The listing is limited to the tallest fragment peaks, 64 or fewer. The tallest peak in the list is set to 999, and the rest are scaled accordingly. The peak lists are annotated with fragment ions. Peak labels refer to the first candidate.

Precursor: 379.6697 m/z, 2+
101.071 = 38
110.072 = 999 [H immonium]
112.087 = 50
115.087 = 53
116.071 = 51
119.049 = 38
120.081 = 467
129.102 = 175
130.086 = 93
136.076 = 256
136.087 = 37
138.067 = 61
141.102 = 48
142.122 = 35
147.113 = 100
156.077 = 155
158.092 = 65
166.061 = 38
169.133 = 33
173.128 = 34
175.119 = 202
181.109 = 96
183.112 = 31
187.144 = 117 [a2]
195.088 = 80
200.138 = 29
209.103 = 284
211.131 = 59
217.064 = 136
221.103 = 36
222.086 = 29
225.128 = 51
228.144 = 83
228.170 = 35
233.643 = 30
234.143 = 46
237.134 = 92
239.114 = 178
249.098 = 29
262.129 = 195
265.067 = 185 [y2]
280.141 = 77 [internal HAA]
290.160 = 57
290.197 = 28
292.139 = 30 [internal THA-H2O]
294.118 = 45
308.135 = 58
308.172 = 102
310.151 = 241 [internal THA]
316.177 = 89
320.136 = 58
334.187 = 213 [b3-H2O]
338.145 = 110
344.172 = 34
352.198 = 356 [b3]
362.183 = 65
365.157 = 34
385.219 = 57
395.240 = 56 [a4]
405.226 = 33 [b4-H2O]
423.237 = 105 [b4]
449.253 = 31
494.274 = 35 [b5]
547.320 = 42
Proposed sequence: LTHAAPC(+45.99) (prob. 0.65); alternatively other (prob. 0.35)
Measured neutral mass: 757.325 Da

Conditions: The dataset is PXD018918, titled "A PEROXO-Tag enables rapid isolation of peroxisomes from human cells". The sample was obtained from Homo sapiens. Experimental condition: strain: HEK293T; material: whole-cell lysate; extract: none (whole-cell digest); pool: Control-PEROXO and HA-PEROXO cells combined, high pH fractionated. Protease for the digest: trypsin. These spectra were measured on Q Exactive HF-X.